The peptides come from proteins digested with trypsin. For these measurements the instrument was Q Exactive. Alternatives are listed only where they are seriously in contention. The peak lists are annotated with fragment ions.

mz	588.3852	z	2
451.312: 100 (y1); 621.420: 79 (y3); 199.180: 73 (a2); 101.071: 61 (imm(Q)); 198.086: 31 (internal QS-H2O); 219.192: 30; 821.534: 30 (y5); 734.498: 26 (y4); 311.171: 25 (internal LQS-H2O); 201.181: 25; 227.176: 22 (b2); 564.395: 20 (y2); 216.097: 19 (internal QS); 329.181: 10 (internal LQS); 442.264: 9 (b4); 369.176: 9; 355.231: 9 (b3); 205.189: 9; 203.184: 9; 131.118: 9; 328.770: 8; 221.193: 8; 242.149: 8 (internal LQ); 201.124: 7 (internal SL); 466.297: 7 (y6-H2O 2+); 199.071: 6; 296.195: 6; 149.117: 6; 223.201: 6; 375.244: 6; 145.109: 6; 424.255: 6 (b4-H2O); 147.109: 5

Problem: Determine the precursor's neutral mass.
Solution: A neutral mass of 1174.756 Da follows from (m/z − 1.00728) × 2.

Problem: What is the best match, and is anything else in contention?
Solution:
  LLQSLGLK(itraq8), 99%

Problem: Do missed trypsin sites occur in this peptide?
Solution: There are none.

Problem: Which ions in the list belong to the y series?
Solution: y1, y2, y3, y4 and y5.

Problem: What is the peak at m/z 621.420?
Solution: At m/z 621.420: y3, corresponding to the last 3 residues (GLK), charge 1+.

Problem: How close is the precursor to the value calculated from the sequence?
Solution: The deviation from the calculated m/z of 588.3869 is -2.9 ppm.